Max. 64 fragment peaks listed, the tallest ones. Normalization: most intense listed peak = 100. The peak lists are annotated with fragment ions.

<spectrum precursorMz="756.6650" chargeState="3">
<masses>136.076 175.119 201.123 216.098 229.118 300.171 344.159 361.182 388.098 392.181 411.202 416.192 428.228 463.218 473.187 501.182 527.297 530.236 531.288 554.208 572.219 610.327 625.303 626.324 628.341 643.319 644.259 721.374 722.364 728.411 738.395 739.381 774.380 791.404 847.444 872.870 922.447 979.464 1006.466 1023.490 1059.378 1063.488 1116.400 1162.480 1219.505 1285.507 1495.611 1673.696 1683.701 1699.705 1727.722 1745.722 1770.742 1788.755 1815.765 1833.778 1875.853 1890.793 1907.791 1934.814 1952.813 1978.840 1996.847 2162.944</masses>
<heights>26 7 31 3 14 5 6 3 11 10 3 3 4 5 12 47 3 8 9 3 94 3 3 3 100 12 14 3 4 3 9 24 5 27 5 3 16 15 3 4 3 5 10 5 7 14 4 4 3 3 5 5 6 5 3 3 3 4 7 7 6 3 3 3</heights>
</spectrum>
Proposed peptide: not identified

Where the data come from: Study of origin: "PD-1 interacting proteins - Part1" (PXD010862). The sample comes from Mus musculus. Sample details: material: CD4+ effector T cells; extract: Strep-Tactin affinity purification of PD-1 complexes. Peptides were generated by digestion with trypsin. The peptides were measured on Orbitrap Fusion Lumos. Fragment peaks have been charge-reduced to 1+ wherever their charge could be determined.